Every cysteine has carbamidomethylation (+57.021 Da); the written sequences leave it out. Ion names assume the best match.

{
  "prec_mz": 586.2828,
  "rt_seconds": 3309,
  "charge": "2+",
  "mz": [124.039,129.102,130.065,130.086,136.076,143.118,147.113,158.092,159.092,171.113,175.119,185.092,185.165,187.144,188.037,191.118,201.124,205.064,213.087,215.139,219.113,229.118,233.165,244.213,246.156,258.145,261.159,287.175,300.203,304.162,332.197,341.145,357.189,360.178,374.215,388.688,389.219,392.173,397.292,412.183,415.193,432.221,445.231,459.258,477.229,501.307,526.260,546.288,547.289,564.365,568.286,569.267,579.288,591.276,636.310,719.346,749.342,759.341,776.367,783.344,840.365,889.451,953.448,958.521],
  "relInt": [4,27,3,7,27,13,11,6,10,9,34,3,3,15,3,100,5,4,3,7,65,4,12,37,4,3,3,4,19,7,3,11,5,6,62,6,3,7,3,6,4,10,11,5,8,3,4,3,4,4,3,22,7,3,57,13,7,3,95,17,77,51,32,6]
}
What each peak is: int(LG-CO) = 143.118; y1-NH3 = 158.092; int(LG) = 171.113; y1 = 175.119; a2 = 191.118; int(GM(ox)) = 205.064; b2 = 219.113; int(FL-CO) = 233.165; int(FL) = 261.159; y2 = 304.162; b3 = 332.197; y6-CH4SO 2+ = 360.178; b4 = 389.219; y6 2+ = 392.173; y3-NH3 = 415.193; y3 = 432.221; y8-CH4SO 2+ = 445.231; y8 2+ = 477.229; y4 = 579.288; y5 = 636.310; y6-CH4SO = 719.346; y7-CH4SO = 776.367; y6 = 783.344; y7 = 840.365; y8-CH4SO = 889.451; y8 = 953.448
Sequences that fit: {"AFLGM(ox)GFQER": "confident, 99%"}
Modified residues: oxidation on M5
Chemical formula: C52H78N14O15S
Calculated monoisotopic mass: 1170.5492 Da
Explained intensity: 65%
Bond coverage: 8 of 9
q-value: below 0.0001
Protein: NECAP PHear domain-containing protein (EHI_007350, C4M7C6)
Measured neutral mass: 1170.551 Da
Order not shown by the fragments: A1-F2

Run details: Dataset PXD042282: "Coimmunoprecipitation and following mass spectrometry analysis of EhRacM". The sample comes from Entamoeba histolytica HM-1:IMSS. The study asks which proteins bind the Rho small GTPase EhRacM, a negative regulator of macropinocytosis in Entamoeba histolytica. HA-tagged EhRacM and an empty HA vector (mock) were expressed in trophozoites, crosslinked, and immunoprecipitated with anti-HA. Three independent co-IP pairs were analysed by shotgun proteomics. Recorded for this sample: strain: HM-1:IMSS; material: trophozoites; genotype: HA-EhRacM overexpression; treatment: DSP crosslinking; medium: BIS medium; extract: anti-HA co-immunoprecipitation eluate. Digestion was done with trypsin. MS/MS acquired on Orbitrap Fusion Lumos.